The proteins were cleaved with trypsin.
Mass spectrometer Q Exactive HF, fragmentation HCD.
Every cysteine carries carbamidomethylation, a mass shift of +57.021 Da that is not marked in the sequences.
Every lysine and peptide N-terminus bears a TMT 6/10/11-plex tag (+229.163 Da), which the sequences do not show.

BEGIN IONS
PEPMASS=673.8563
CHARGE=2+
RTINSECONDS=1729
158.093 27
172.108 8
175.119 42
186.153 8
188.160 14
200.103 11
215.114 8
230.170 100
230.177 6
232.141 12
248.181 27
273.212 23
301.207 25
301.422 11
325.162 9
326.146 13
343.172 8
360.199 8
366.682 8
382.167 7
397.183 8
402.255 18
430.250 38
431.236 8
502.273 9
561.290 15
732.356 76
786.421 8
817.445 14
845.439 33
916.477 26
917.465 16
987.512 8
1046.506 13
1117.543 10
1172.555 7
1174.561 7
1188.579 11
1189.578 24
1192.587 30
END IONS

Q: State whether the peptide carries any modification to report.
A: No.

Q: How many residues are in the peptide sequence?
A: The peptide has 11 residues.

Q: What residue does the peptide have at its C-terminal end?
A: The residue is arginine (R).

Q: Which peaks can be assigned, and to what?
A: 175.119 (y1 +R), 232.141 (y2 +G), 360.199 (y3 +Q), 431.236 (y4 +A), 502.273 (y5 +A), 786.421 (y8 +NGL), 917.465 (y9 +M), 1046.506 (y10 +E), 301.207 (b1 +A), 430.250 (b2 +E), 561.290 (b3 +M), 732.356 (b5 +NG), 845.439 (b6 +L), 916.477 (b7 +A), 987.512 (b8 +A), 158.093 (y1-NH3), 215.114 (y2-NH3), 343.172 (y3-NH3), 273.212 (a1), 402.255 (a2), 817.445 (a6), 172.108 (internal AQ-CO), 200.103 (internal AQ), 230.170 (whole tag)

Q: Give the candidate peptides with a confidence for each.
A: AEMNGLAAQGR
Est. probability: 0.99

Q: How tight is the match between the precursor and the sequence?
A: Expected m/z 673.8560; deviation +0.4 ppm.

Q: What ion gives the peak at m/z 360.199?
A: m/z 360.199 is identified as y3, representing the last 3 residues (QGR), charge 1+.